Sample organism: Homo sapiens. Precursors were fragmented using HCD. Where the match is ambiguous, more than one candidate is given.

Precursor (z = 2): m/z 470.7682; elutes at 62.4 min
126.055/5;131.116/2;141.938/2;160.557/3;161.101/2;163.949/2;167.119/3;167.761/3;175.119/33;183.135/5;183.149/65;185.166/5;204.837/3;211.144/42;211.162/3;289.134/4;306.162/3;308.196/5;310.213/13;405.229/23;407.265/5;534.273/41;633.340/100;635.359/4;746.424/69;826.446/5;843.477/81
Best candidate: PPLVEVMR
Match probability: 99%
Modified residues: none
Formula: C42H73N11O11S
Calculated mass: 939.5212 Da
Precursor error: +0.7 ppm
From protein: Basal cell adhesion molecule (BCAM, P50895)
Protein positions: 38-45
Protein's organism: Homo sapiens
Precursor neutral mass: 939.522 Da
Stretches of unproven order: none
Annotated peaks: 167.119 [a2], 175.119 [y1], 183.149 [internal PL-CO], 211.144 [internal PL], 289.134 [y2-NH3], 306.162 [y2], 308.196 [b3], 310.213 [internal PLV], 405.229 [y3], 407.265 [b4], 534.273 [y4], 633.340 [y5], 746.424 [y6], 826.446 [y7-NH3], 843.477 [y7]